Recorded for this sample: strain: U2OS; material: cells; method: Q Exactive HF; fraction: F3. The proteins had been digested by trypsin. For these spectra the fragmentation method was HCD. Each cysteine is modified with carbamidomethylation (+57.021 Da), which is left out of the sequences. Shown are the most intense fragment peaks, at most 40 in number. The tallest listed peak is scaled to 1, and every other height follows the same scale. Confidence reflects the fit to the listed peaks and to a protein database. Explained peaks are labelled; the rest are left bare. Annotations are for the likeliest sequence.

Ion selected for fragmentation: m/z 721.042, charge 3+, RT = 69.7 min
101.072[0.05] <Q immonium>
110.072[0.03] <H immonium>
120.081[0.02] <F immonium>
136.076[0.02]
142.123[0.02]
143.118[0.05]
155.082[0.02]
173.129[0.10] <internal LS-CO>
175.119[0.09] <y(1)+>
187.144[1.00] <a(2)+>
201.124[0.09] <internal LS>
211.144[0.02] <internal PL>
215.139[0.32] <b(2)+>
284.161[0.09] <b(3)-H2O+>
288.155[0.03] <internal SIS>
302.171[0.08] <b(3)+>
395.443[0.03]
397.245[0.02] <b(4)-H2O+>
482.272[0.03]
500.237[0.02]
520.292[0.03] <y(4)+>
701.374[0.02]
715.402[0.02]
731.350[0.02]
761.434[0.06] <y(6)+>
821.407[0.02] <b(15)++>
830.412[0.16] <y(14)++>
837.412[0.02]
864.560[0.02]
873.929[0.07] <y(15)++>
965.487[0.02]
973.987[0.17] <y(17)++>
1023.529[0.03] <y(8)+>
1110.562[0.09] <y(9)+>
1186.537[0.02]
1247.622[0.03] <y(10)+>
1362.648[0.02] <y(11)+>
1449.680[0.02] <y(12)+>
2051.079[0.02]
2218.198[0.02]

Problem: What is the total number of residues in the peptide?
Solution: 19 residues in total.

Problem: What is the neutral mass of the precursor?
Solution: From (m/z − 1.00728) × 3 we get 2160.104 Da.

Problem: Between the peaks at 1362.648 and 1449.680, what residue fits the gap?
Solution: A difference of 87.032 is observed; it matches serine (S), residue mass 87.032.

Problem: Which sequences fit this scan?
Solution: TLSISPLSDHSFDLQTMIR
Estimated confidence: very strong, 99%
Alternatives: none close

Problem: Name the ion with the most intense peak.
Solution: Ion: a(2)+. m/z: 187.144. Corresponds to the first 2 residues (TL), charge 1+, minus CO.

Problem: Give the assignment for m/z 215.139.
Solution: m/z: 215.139 | Ion: b(2)+ | Description: the first 2 residues (TL), charge 1+

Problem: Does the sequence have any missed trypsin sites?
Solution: No, none.

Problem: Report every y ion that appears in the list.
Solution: y1, y4, y6, y8, y9, y10, y11, y12, y14, y15 and y17.